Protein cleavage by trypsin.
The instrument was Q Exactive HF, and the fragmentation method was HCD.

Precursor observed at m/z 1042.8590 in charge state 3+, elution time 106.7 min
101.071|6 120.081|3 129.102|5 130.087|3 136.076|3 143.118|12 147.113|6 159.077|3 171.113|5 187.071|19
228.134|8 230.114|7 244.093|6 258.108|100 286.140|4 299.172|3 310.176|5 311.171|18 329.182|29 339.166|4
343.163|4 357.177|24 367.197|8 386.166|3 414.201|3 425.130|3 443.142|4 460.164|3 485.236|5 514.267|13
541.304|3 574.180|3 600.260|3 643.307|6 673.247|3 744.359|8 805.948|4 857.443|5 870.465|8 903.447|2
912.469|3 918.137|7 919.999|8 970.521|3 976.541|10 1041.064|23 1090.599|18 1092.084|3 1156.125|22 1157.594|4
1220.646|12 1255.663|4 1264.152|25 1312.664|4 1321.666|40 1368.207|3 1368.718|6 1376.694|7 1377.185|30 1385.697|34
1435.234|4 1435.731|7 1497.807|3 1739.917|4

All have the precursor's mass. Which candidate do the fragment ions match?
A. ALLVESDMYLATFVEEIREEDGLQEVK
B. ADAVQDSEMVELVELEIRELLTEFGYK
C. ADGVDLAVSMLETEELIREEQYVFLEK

(B)

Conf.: 99%
Peak identities:
- b3+, 258.108
- y22++, 1321.666
- y23++, 1385.697
- y23-NH3++, 1377.185
- a4+, 329.182
- y21++, 1264.152
- b4+, 357.177
- y17++, 1041.064
- y19++, 1156.125
- b2+, 187.071
- y18++, 1090.599
- y4+, 514.267
- int(AV-CO), 143.118
- y20++, 1220.646
- y16++, 976.541
- y15++, 919.999
- y3+, 367.197
- y6+, 744.359
- y14++, 870.465
- int(VQ), 228.134
- a3+, 230.114
- y23-H2O++, 1376.694
- y24++ M+1, 1435.731
- int(QD), 244.093
- y5+, 643.307
- y1+, 147.113
- imm Q, 101.071
- int(AV), 171.113
- y7+, 857.443
- b5+, 485.236
- y1-H2O+, 129.102
- y2+, 310.176
- y10+, 1255.663
- int(DAV), 286.140
- y22-H2O++, 1312.664
- b4-H2O+, 339.166
- y13++, 805.948
- int(VQD), 343.163
- y14+, 1739.917
- y24++, 1435.234
- a2+, 159.077
- imm Y, 136.076
- imm F, 120.081
- int(DAVQ), 414.201
- int(AVQ), 299.172
- int(QDSE), 460.164
- b6+, 600.260
- y8+, 970.521
- y12+, 1497.807
- y1-NH3+, 130.087